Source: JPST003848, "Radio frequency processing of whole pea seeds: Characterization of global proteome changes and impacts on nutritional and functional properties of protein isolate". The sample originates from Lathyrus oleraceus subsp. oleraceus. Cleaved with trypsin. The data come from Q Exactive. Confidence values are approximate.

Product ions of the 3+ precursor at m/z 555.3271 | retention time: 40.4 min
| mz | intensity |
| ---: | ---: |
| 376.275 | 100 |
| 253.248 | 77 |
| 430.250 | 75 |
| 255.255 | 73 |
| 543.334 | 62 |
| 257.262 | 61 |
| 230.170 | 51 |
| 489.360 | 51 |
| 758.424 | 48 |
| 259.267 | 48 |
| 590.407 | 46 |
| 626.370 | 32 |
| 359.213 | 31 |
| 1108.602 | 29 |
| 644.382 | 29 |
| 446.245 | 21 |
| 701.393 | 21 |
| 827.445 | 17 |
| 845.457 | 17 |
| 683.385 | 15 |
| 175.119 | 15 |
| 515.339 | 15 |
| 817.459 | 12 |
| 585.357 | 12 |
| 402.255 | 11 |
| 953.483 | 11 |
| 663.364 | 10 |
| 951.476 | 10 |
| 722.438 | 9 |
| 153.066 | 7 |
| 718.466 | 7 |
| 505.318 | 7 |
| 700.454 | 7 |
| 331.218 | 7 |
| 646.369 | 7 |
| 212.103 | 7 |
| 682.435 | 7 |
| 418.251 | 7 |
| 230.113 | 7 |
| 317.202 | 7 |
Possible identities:
- (+229.16)-EAITGGSTQTIK(+229.16) 99%
Modifications: a TMT 6/10/11-plex tag on the N-terminus and a TMT 6/10/11-plex tag on K12
Chemical formula: C66[13C]8H128N16[15N]2O24
Calculated monoisotopic mass: 1662.9558 Da
Explained intensity: 60%
Observed mass: 1662.959 Da
Stretches of unproven order: none
Interpreted peaks: y(1) (376.275); b(2) (430.250); b(3) (543.334); whole tag (230.170); y(2) (489.360); b(6) (758.424); y(3) (590.407); b(4)-H2O (626.370); b(1) (359.213); b(4) (644.382); b(7)-H2O (827.445); b(7) (845.457); b(5)-H2O (683.385); a(3) (515.339); a(7) (817.459); a(2) (402.255); y(4) (718.466); y(4)-H2O (700.454); a(1) (331.218); int TQ-H2O (212.103); int TQ (230.113)